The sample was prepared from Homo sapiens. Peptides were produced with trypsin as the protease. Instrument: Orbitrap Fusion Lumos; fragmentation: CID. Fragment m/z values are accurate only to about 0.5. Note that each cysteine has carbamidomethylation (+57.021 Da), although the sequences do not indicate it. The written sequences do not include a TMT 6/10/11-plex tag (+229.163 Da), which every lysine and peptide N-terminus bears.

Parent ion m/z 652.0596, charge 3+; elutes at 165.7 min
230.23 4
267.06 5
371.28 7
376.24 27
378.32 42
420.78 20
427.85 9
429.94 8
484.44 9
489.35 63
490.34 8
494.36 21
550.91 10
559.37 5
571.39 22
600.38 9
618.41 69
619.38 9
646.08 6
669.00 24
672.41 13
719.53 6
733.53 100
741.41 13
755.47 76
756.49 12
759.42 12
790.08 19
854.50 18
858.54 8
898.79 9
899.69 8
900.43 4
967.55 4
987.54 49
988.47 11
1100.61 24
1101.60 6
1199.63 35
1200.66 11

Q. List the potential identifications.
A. DTLLSVEIVHELK
Reliability: 99%

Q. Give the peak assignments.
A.
  376.24 y1
  378.32 y4(2+)
  420.78 b6-H2O(2+)
  427.85 y5(2+)
  429.94 b6(2+)
  484.44 y6(2+)
  489.35 y2
  490.34 y2 13C
  494.36 b7(2+)
  550.91 b8(2+)
  559.37 b3
  600.38 b9(2+) or y3-H2O
  618.41 y3
  619.38 y3 13C
  646.08 precursor-H2O(3+)
  669.00 b10(2+)
  672.41 b4
  733.53 b11(2+)
  741.41 b5-H2O
  755.47 y4
  756.49 y4 13C
  759.42 b5
  790.08 b12(2+)
  854.50 y5
  858.54 b6
  967.55 y6
  987.54 b7
  988.47 b7 13C
  1100.61 b8
  1101.60 b8 13C
  1199.63 b9
  1200.66 b9 13C

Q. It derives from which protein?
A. Cap-specific mRNA (nucleoside-2'-O-)-methyltransferase 1 (CMTR1, Q8N1G2), residues 634 to 646.

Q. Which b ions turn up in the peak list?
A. b3, b4, b5, b6, b7, b8, b9, b10, b11 and b12.